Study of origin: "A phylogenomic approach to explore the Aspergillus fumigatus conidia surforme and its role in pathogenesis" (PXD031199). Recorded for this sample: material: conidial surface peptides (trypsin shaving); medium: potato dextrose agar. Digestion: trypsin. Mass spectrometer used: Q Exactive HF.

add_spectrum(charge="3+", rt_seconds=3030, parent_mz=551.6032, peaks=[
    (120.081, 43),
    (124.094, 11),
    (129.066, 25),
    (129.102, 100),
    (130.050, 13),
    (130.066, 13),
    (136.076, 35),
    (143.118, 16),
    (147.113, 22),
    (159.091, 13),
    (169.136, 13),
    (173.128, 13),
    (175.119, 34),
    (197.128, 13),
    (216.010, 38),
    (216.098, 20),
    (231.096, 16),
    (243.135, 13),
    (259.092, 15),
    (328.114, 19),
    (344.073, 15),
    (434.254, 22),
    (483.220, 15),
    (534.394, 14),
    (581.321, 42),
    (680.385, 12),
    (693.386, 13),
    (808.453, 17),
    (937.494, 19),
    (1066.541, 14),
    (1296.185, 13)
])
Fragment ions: F immonium (120.081) | y1+ (175.119) | b2+ (216.098) | b3-NH3+ (328.114) | y3+ (434.254) | y4+ (581.321) | y5+ (680.385) | y6+ (808.453) | y7+ (937.494) | y8+ (1066.541)
Interpretation: TNEELEEQVFKMR
Match confidence: very strong
Explained intensity: 35%
Precursor neutral mass: 1651.788 Da
Order taken from the database: T1-N2, E3-L5, K11-M12